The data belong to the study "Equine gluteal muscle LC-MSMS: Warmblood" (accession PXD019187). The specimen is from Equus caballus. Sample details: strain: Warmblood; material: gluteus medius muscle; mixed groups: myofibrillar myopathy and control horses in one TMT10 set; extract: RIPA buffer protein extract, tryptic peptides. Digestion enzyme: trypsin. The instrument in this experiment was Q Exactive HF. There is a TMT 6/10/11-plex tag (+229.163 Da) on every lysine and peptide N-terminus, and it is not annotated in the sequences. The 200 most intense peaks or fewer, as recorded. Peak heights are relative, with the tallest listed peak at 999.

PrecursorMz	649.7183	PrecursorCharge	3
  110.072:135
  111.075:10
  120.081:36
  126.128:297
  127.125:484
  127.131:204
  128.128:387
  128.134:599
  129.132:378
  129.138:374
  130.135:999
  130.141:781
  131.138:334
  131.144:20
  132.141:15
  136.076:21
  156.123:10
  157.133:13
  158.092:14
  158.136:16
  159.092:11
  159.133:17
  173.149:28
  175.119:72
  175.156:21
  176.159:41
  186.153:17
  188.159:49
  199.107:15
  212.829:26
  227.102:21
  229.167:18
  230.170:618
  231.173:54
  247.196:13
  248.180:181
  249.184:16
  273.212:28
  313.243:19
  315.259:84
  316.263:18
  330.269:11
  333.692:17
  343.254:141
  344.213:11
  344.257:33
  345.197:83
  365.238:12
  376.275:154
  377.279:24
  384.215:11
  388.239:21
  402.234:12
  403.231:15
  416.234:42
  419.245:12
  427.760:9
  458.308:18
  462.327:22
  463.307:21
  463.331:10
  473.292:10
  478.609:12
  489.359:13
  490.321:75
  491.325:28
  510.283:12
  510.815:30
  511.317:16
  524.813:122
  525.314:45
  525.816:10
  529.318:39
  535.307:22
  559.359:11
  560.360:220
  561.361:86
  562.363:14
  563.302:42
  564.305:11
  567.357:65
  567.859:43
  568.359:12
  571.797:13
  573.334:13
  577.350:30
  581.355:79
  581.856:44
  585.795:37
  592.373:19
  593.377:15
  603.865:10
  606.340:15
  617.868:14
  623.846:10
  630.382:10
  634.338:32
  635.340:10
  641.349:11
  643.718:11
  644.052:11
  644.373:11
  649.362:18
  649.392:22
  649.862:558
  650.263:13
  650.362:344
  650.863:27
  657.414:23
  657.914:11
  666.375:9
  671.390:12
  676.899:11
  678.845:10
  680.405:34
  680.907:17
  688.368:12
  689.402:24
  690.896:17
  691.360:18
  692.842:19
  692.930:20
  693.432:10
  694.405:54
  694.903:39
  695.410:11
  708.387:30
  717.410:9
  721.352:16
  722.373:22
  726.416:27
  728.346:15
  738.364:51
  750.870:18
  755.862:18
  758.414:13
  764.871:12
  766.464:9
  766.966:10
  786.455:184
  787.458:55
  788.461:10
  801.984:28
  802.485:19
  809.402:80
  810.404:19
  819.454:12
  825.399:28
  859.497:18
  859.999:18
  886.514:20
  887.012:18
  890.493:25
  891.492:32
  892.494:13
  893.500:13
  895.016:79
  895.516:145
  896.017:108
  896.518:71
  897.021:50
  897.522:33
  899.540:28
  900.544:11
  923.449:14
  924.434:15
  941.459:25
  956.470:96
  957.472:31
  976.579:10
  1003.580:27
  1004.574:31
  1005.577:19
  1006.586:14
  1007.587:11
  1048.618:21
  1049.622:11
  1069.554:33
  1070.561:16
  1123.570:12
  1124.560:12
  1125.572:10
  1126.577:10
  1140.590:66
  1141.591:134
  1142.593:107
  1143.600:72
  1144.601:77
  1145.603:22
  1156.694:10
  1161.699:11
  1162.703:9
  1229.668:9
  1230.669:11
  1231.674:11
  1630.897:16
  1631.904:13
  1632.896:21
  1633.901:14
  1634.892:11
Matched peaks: 376.275 = y1 +K; 463.307 = y2 +S; 560.360 = y3 +P; 689.402 = y4 +E; 786.455 = y5 +P; 899.540 = y6 +L; 657.414 = y8(2+) +GK; 692.930 = y9(2+) +A; 766.464 = y10(2+) +F; 801.984 = y11(2+) +A; 345.197 = b1 +D; 416.234 = b2 +A; 563.302 = b3 +F; 634.338 = b4 +A; 691.360 = b5 +G; 1048.618 = b6 +K; 524.813 = b6(2+); 1161.699 = b7 +L; 581.355 = b7(2+); 694.405 = b9(2+) +PE; 671.390 = y4-H2O; 388.239 = a2; 535.307 = a3; 606.340 = a4; 643.718 = parent-H2O(3+); 120.081 = imm F; 230.170 = intact tag; 126.128 = tag reporter; 127.125 = tag reporter; 127.131 = tag reporter; 128.128 = tag reporter; 128.134 = tag reporter; 129.132 = tag reporter; 129.138 = tag reporter; 130.135 = tag reporter; 130.141 = tag reporter; 131.138 = tag reporter; 131.144 = tag reporter; 132.141 = tag reporter iso1; 231.173 = intact tag iso1; 377.279 = y1 iso1; 525.314 = b6(2+) iso1; 525.816 = b6(2+) iso2; 561.361 = y3 iso1; 562.363 = y3 iso2; 564.305 = b3 iso1; 581.856 = b7(2+) iso1; 635.340 = b4 iso1; 644.052 = parent-H2O(3+) iso1; 657.914 = y8(2+) iso1; 693.432 = y9(2+) iso1; 694.903 = b9(2+) iso1; 695.410 = b9(2+) iso2; 766.966 = y10(2+) iso1; 787.458 = y5 iso1; 788.461 = y5 iso2; 802.485 = y11(2+) iso1; 900.544 = y6 iso1; 1049.622 = b6 iso1; 1162.703 = b7 iso1
Peptide call: DAFAGKLPEPSK
Conf.: almost certain, 99%
Close rivals: nothing close
PTMs: only the fixed ones; Calculated monoisotopic mass: 1946.1445 Da; Intensity explained: 60%; Source protein: Kelch-like protein 41 (KLHL41, F6W4S0); Species: Equus caballus; Precursor neutral mass: 1946.133 Da; Stretches of unproven order: none